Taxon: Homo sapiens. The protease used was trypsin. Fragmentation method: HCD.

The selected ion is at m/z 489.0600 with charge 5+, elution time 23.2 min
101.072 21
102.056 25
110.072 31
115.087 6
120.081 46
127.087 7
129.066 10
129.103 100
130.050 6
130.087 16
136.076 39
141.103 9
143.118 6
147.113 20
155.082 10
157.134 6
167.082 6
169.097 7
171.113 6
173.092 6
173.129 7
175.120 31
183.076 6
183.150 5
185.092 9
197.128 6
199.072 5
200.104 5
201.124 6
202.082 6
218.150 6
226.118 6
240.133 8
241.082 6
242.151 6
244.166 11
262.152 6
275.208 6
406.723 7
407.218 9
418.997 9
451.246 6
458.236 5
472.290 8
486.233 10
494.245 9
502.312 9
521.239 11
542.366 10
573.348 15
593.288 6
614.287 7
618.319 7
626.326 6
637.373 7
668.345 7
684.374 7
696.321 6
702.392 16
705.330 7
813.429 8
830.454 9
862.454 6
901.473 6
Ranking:
* ERAEQESARQLQLAQEAAQKR as its M+1 isotope [probable, 90%]
Mods: none
Elemental formula: C99H170N36O36
Theoretical neutral mass: 2439.2578 Da
Backbone bonds with an ion: 9 of 20
Protein match: Plectin (PLEC, Q15149)
Organism: Homo sapiens
Neutral mass: 2440.264 Da (M+1 peak)
Order taken from the database: E1-E4, E6-Q10, L11-L13, A18-K20
Peak labels: 175.120: y1, 102.056: a1, 101.072: imm Q, 702.392: y6, 573.348: y5, 486.233: b4, 502.312: y4, 830.454: y7, 407.218: y7-NH3²⁺, 813.429: y7-NH3, 614.287: b5, 684.374: y6-H2O, 406.723: y7-H2O²⁺, 451.246: y8²⁺, 593.288: b10²⁺, 901.473: y8, 458.236: a4